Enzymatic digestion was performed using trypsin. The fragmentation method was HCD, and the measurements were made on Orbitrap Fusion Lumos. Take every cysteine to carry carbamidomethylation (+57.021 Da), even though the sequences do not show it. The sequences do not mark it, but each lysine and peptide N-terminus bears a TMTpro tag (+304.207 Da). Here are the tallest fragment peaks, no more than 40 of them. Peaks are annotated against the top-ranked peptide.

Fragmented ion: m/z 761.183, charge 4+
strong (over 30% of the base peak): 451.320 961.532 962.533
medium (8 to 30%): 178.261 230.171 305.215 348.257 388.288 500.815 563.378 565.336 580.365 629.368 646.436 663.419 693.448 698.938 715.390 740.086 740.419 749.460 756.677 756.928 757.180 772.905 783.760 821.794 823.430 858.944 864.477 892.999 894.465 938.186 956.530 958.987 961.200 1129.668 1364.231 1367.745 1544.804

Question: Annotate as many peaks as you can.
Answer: {"y1 +K": 451.320, "y2 +E": 580.365, "y3 +L": 693.448, "y4²⁺ +K": 563.378, "y6²⁺ +AE": 663.419, "y7²⁺ +A": 698.938, "y8²⁺ +T": 749.460, "y11²⁺ +GDD": 892.999, "b6²⁺": 500.815, "b7 +E": 1129.668, "b7²⁺": 565.336, "b8²⁺ +Q": 629.368, "b10²⁺ +GD": 715.390, "b11 +D": 1544.804, "b11²⁺": 772.905, "b12²⁺ +T": 823.430, "b13²⁺ +A": 858.944, "b14²⁺ +A": 894.465, "b15²⁺ +E": 958.987, "b16³⁺ +K": 783.760, "p-H2O⁴⁺": 756.677, "p-NH3⁴⁺": 756.928, "tag ion": 305.215, "p-NH3⁴⁺ isotope": 757.180}

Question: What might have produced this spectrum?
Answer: RLQGQLEQGDDTAAEKLEK
Assignment confidence: confident

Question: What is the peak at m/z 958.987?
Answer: The signal at m/z 958.987 is annotated b15²⁺: the first 15 residues (RLQGQLEQGDDTAAE), charge 2+.

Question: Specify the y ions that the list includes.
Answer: y1, y2, y3, y4, y6, y7, y8 and y11.